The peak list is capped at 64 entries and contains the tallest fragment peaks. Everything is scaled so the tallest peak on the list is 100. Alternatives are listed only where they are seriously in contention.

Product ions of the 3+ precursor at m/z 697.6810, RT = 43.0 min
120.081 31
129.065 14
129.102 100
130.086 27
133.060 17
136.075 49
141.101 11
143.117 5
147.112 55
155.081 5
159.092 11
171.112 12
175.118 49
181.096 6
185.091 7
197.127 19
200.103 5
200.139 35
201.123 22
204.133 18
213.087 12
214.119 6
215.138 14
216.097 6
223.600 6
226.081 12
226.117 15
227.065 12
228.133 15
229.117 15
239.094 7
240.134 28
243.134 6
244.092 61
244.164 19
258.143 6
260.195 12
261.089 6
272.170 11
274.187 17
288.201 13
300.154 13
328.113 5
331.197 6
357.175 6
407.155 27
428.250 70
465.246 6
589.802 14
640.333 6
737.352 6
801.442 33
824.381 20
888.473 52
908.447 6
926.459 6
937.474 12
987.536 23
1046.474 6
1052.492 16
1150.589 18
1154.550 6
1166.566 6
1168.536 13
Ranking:
- EKGPASVEGALDLSDGHPPSK (0.90)
PTMs: none
Monoisotopic mass: 2090.0280 Da
Backbone bonds with an ion: 9 of 20
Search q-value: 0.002
Order not shown by the fragments: E1-K2, G3-A10, D15-H17, P19-S20
Assigned peaks:
y1-H2O	129.102
y1-NH3	130.086
y1	147.112
internal GPA	226.117
b2-H2O	240.134
b2	258.143
internal ALD	300.154
y3	331.197
internal VEGA	357.175
y4	428.250
b5-H2O	465.246
y7	737.352
y8	824.381
b10-H2O	908.447
b10	926.459
y9	937.474
y10	1052.492
b12	1154.550

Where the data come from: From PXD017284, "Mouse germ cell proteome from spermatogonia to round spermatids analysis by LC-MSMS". The specimen is from Mus musculus. Sample details: material: male germ cells; fraction: fraction 1. Enzyme used for proteolysis: trypsin. Acquired on Q Exactive HF with HCD.